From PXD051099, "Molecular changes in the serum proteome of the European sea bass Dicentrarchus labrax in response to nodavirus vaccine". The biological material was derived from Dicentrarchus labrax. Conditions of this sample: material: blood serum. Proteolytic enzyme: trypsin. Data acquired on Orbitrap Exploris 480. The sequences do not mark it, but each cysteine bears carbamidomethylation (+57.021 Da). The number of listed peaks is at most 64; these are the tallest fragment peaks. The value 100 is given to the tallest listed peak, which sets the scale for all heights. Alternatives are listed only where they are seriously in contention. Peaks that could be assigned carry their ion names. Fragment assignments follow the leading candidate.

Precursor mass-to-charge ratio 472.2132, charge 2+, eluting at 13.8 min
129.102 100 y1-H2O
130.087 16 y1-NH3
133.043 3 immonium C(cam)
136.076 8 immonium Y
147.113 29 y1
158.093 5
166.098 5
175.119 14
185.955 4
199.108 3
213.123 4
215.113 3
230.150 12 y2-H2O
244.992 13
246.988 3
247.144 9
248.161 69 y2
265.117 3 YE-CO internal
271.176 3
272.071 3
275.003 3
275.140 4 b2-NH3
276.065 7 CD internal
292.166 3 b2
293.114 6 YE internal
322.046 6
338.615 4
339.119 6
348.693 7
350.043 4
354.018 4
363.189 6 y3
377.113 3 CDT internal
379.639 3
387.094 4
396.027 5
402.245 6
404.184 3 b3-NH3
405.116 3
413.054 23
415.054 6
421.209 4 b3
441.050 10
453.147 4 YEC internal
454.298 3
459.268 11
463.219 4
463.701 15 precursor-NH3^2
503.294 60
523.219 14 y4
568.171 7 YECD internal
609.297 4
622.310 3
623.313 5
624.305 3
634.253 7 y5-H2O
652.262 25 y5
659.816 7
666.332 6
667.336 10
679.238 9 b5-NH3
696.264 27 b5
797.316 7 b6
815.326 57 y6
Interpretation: KYECDTK, very high
Chemical formula: C39H62N10O15S; Calculated monoisotopic mass: 942.4117 Da; Cleavages seen: 6 of 6; Protein: Cystatin fetuin-A-type domain-containing protein (ahsg1, A0A8P4FWC9); Termini: one end was not made by the enzyme